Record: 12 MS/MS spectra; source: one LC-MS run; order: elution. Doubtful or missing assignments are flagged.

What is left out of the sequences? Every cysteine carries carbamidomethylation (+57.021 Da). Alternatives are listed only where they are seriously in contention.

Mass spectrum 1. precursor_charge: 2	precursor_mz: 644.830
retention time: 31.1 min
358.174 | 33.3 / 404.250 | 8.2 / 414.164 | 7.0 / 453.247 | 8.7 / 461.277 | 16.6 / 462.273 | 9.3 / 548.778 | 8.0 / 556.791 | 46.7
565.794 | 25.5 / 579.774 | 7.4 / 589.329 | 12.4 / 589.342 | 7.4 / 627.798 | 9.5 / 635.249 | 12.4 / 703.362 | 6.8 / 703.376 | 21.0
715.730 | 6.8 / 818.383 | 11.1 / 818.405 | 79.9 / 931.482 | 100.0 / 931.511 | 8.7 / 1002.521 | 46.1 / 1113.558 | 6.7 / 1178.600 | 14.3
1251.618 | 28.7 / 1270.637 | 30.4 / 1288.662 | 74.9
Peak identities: y4 404.25 | y5 461.28 | y6 589.33 | y7 703.38 | y8 818.41 | y9 931.48 | y10 1002.52 | y11++ 565.79 | b4 358.17 | y11-NH3 1113.56 | y11-H2O++ 556.79 | b5-H2O 453.25
Possible identities: {"ASQALDNQGGSLK": "99%"}

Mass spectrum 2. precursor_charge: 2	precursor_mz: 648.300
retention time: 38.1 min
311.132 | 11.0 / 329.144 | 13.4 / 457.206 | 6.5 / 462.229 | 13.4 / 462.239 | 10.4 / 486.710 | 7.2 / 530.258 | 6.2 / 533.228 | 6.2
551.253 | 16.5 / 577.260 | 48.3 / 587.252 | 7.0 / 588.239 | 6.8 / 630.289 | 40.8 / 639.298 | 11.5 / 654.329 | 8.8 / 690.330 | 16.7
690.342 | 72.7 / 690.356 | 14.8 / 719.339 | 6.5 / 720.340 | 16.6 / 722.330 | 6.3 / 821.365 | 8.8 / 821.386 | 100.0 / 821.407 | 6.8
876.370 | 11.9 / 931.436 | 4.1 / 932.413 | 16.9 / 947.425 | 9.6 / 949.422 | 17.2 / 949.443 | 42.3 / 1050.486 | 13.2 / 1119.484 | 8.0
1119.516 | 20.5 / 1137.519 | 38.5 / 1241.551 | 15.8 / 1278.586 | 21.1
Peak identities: y4 462.23 | y5 577.26 | y6 690.34 | y7 821.39 | y8 949.44 | y9 1050.49 | y10 1137.52 | b7 719.34 | y8-H2O 931.44 | y8-NH3 932.41 | y10-H2O 1119.52 | b4-H2O 329.14 | b5-H2O 457.21 | b6-H2O 588.24 | prec-H2O++ 639.30
Possible identities: {"SASTQMLDESAR": "99%"}

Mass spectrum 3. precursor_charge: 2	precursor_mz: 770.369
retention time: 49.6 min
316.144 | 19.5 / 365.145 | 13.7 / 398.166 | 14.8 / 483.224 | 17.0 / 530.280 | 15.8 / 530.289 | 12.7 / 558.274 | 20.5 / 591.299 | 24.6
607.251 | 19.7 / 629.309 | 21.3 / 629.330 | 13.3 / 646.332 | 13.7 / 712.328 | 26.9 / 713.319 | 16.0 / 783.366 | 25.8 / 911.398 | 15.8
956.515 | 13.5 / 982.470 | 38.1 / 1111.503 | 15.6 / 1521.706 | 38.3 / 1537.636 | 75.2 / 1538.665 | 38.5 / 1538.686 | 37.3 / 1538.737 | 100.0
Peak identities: y6 712.33 | y7 783.37 | y9 982.47 | y10 1111.50 | b5 558.27 | b6 629.31 | y9-NH3++ 483.22 | a5 530.28
Possible identities: {"TDVLEAQASYDTAR": "90%"}

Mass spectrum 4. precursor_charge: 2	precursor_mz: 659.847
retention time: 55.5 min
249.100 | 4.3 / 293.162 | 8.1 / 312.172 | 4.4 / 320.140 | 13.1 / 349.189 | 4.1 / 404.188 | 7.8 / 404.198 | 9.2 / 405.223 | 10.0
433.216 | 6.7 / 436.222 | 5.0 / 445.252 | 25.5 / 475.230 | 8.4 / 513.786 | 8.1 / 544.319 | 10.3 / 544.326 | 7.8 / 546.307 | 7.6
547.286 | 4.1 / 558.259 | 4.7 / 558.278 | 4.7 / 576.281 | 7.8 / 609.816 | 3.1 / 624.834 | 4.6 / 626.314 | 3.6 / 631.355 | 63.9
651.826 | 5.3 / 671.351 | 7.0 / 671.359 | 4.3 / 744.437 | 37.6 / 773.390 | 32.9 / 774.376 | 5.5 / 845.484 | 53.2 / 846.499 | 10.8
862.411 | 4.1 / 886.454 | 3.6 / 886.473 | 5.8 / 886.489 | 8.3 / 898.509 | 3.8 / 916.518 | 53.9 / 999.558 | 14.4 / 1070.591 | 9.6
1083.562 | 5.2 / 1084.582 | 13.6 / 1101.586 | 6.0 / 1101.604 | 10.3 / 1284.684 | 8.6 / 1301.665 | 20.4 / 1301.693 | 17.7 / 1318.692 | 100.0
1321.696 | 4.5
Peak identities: y6 773.39 | y7 886.47 | y8 999.56 | y9 1070.59 | b2 249.10 | b3 320.14 | b4 433.22 | b5 546.31 | a4 405.22 | prec 1318.69
Possible identities: {"(pyro)-QHALLNLNQER": "90%"}

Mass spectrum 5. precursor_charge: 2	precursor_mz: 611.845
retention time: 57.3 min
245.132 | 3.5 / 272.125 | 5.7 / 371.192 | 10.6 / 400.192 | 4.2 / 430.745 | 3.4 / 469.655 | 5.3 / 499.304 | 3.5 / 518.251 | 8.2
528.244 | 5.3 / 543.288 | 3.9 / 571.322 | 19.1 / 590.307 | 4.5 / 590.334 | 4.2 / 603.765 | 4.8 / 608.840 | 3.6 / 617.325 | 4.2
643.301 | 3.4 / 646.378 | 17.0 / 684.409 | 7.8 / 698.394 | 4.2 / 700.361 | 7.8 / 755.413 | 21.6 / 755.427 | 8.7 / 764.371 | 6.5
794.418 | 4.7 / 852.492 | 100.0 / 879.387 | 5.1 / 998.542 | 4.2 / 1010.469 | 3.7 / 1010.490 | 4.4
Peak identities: y5 571.32 | y6 684.41 | y7 755.43 | y8 852.49 | b3 272.13 | b4 371.19
Possible identities: {"AAEVPALPVAER": "90%"}

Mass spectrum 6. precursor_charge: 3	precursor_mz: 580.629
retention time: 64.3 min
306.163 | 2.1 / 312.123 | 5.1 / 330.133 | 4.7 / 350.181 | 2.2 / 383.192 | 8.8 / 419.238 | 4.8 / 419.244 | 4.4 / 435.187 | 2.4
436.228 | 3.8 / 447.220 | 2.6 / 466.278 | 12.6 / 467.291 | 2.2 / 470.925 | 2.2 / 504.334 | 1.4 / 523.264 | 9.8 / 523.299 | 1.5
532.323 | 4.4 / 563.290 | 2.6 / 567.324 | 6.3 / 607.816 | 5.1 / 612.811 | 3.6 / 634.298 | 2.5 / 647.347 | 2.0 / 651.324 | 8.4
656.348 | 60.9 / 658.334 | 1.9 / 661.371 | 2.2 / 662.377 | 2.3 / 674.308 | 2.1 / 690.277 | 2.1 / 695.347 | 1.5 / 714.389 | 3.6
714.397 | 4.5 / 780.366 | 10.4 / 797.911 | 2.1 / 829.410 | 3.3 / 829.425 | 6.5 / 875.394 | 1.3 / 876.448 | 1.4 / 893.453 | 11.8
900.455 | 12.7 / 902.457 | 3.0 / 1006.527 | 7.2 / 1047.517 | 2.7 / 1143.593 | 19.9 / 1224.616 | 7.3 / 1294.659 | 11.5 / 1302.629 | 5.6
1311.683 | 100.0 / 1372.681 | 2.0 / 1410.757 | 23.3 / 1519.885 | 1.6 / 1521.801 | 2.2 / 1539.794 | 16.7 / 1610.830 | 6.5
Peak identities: y3 436.23 | y4 523.26 | y5 651.32 | y6 780.37 | y7 893.45 | y7++ 447.22 | y8 1006.53 | y9 1143.59 | y10++ 607.82 | y11 1311.68 | y11++ 656.35 | y12 1410.76 | y12+++ 470.93 | y13 1539.79 | y14 1610.83 | b3 330.13 | y5-NH3 634.30 | y9-H2O++ 563.29 | y11-NH3 1294.66 | y11-H2O++ 647.35 | y13-H2O 1521.80 | b3-H2O 312.12 | b8-H2O 829.43 | int. PAHL 419.24 | int. PAHLL 532.32 | int. PAHLLE 661.37
Possible identities: {"EAEVPAHLLEQSFNR": "99%"}

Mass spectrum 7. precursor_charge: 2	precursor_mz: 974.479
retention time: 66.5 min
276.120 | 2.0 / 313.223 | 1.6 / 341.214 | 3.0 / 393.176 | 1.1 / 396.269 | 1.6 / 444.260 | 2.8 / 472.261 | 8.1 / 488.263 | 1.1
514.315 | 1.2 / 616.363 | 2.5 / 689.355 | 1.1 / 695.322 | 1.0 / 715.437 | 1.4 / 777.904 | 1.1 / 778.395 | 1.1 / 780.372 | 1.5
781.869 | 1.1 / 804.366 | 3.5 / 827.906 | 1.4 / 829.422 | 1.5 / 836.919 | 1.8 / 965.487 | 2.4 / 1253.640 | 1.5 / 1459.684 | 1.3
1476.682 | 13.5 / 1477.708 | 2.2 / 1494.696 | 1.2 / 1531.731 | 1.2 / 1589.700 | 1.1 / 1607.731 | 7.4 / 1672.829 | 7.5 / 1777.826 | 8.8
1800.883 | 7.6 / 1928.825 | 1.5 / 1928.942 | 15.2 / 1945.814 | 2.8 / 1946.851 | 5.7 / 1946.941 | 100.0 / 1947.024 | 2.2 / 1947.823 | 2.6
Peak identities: y2 276.12 | y4 488.26 | y5 616.36 | y6 715.44 | y13 1476.68 | y14 1607.73 | y14++ 804.37 | y16 1777.83 | b4 341.21 | b5 472.26 | b15++ 780.37 | b16 1672.83 | b16++ 836.92 | b17 1800.88 | y13-NH3 1459.68 | y14-H2O 1589.70 | b16-H2O++ 827.91 | a4 313.22
Possible identities: {"AVGIMPTCAGCDVKVIQE": "99%"}

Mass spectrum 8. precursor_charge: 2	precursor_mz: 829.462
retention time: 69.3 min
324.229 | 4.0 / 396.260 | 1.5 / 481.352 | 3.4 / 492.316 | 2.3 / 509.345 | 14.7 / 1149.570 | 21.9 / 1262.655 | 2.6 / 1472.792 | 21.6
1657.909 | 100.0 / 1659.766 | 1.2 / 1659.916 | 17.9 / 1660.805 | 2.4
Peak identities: y10 1149.57 | y11 1262.66 | y13 1472.79 | b4 396.26 | b5 509.35 | b5-NH3 492.32 | a5 481.35 | prec 1657.91 | int. PII 324.23
Possible identities: {"GKPIIPSAGIEAWYR": "60%", "another sequence or form": "40%"}

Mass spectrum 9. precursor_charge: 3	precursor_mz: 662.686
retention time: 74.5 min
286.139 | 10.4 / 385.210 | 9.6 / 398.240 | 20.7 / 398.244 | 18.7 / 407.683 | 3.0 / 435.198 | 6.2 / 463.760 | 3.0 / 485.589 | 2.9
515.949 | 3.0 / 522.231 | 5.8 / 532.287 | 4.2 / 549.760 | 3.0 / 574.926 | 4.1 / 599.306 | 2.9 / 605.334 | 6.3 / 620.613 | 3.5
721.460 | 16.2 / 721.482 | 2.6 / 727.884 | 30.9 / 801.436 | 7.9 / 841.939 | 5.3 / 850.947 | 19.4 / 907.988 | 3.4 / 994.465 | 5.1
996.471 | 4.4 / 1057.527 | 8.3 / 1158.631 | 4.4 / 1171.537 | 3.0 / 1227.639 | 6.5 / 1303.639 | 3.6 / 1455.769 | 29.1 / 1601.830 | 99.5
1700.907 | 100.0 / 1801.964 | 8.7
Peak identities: y4 398.24 | y7 721.46 | y14++ 727.88 | y15 1601.83 | y16 1700.91 | y16++ 850.95 | y17+++ 605.33 | b3 286.14 | b4 385.21 | y16-H2O++ 841.94 | int. PEAH 435.20 | int. PEAHS 522.23
Possible identities: {"DGIVFPEAHSPDPLLPPGK": "90%"}

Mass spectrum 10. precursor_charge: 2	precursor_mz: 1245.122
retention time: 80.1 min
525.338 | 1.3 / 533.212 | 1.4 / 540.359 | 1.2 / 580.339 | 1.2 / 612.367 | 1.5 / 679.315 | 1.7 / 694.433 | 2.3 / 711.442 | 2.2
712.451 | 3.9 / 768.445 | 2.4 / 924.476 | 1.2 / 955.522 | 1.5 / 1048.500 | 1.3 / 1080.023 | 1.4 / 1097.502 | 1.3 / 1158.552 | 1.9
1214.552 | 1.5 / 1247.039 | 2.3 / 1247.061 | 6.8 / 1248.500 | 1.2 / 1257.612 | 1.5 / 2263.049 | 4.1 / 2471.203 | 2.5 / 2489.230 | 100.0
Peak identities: y6 679.32 | y11 1214.55 | y22 2263.05 | b5 525.34 | b6 612.37 | b7 711.44 | prec 2489.23
Possible identities: {"LLQGLSVGGEYGTSATYLSEMANK": "90%"}

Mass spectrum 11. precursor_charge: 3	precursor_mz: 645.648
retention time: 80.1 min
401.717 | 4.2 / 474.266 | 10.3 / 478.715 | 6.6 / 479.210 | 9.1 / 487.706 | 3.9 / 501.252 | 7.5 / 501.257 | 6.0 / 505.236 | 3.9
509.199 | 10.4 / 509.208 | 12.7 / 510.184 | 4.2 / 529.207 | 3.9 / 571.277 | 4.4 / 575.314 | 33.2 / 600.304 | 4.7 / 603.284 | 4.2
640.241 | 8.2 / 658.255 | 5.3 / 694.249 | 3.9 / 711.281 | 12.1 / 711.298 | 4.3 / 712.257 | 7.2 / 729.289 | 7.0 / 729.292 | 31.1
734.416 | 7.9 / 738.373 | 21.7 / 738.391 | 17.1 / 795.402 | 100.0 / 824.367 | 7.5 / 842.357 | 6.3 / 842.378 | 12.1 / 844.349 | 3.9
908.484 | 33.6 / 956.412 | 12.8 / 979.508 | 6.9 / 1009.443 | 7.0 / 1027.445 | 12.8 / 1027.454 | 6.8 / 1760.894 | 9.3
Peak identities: y4 474.27 | y5 575.31 | y6 738.37 | y7 795.40 | y8 908.48 | y9 979.51 | b6 658.26 | b7 729.29 | b8 842.38 | b9 956.41 | b10 1027.45 | b5-H2O 509.20 | b5-NH3 510.18 | b6-H2O 640.24 | b7-H2O 711.28 | b7-NH3 712.26 | b8-H2O 824.37 | b10-H2O 1009.44 | int. PDNAM 529.21
Possible identities: {"EPDNAMALNALGYTLADR": "99%"}

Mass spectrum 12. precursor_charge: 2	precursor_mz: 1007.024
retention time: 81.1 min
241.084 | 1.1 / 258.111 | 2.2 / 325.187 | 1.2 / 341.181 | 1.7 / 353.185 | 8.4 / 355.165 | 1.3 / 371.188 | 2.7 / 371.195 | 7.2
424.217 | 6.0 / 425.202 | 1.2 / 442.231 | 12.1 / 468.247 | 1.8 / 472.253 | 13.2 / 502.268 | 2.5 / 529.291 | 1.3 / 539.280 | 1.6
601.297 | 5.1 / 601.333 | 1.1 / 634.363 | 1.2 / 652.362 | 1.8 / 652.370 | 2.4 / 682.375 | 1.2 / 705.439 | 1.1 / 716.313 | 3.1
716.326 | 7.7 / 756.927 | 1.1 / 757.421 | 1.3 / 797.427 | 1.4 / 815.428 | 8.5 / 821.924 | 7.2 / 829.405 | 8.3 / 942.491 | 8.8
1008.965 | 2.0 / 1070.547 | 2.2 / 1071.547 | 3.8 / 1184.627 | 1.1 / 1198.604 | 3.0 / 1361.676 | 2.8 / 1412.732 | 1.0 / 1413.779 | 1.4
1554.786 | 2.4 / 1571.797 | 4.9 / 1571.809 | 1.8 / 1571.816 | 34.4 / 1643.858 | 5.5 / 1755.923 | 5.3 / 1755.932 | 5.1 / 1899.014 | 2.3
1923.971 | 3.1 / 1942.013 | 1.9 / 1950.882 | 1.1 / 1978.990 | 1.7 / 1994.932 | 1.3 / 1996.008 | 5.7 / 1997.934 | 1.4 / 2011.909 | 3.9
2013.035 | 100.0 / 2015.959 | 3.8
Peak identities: y4 472.25 | y5 601.30 | y6 716.33 | y7 829.41 | y8 942.49 | y9 1070.55 | y10 1198.60 | y11 1361.68 | y13 1571.81 | y14++ 821.92 | y15 1755.93 | b2 258.11 | b3 371.20 | b4 442.23 | b5 539.28 | b6 652.37 | b7 815.43 | b9 1071.55 | b10 1184.63 | b12 1412.73 | y13-NH3 1554.79 | b2-NH3 241.08 | b3-H2O 353.19 | b4-H2O 424.22 | b4-NH3 425.20 | b6-H2O 634.36 | b7-H2O 797.43 | prec 2013.04 | int. PLYQ 502.27
Possible identities: {"EQLAPLYQQLLDEPEAR": "99%"}

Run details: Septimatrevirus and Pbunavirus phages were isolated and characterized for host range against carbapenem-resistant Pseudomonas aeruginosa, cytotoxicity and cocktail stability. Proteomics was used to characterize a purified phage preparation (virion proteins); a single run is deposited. Digestion of the proteins employed trypsin. Spectra from timsTOF HT.